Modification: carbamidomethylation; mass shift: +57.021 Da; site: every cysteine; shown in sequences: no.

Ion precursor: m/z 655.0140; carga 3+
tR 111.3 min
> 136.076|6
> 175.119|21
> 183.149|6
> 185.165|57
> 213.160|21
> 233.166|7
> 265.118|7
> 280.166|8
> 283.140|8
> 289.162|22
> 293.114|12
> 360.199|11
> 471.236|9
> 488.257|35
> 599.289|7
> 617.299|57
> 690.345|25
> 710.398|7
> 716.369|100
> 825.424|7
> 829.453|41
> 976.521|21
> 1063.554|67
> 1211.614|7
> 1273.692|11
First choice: LVYEANPLSFIVEQAGGR
Confidence in the match: secure
Mods: none
Chemical formula: C89H139N23O27
Theoretical neutral mass: 1962.0211 Da
Bonds covered: 11 of 17
Neutral mass: 1962.020 Da
Order taken from the database: L1-V2, Y3-N6, P7-L8
What each peak is: 136.076 Imm-Y, 175.119 y1, 185.165 a2, 213.160 b2, 265.118 internal-YE-CO, 283.140 internal-ANP, 289.162 y3, 293.114 internal-YE, 360.199 y4, 471.236 y5-NH3, 488.257 y5, 599.289 y6-H2O, 617.299 y6, 690.345 b6, 716.369 y7, 829.453 y8, 976.521 y9, 1063.554 y10, 1273.692 y12

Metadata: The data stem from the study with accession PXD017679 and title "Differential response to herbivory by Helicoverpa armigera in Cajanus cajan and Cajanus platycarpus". The sample is from Cajanus cajan. Sample conditions: material: leaf. Cleaved with trypsin. Instrument used: Q Exactive HF.